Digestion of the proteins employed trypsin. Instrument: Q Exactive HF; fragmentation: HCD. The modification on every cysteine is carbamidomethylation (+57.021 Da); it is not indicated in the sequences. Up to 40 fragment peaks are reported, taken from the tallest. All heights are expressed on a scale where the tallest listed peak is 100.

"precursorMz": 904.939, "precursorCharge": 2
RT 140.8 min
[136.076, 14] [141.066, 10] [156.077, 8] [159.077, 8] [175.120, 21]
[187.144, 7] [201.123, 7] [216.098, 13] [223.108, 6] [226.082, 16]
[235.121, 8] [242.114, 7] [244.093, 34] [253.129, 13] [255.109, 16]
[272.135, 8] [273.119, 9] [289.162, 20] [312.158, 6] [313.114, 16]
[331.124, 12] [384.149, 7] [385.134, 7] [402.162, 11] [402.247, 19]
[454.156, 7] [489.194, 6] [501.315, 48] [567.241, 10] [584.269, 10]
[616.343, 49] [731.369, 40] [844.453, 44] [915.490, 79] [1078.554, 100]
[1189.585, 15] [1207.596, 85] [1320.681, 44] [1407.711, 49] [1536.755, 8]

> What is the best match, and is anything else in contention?
GTNESLEYALDDVINR (near certain, 99%)

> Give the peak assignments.
175.120 [y1 +R] | 289.162 [y2 +N] | 402.247 [y3 +I] | 501.315 [y4 +V] | 616.343 [y5 +D] | 731.369 [y6 +D] | 844.453 [y7 +L] | 915.490 [y8 +A] | 1078.554 [y9 +Y] | 1207.596 [y10 +E] | 1320.681 [y11 +L] | 1407.711 [y12 +S] | 1536.755 [y13 +E] | 159.077 [b2 +GT] | 273.119 [b3 +N] | 402.162 [b4 +E] | 489.194 [b5 +S] | 272.135 [y2-NH3] | 1189.585 [y10-H2O] | 141.066 [b2-H2O] | 255.109 [b3-H2O] | 384.149 [b4-H2O] | 385.134 [b4-NH3] | 584.269 [b6-H2O] | 201.123 [internal-SL] | 216.098 [internal-TN] | 226.082 [internal-NE-H2O] | 244.093 [internal-NE] | 313.114 [internal-NES-H2O] | 331.124 [internal-NES] | 136.076 [Y immonium]

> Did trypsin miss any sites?
Missed sites: 0.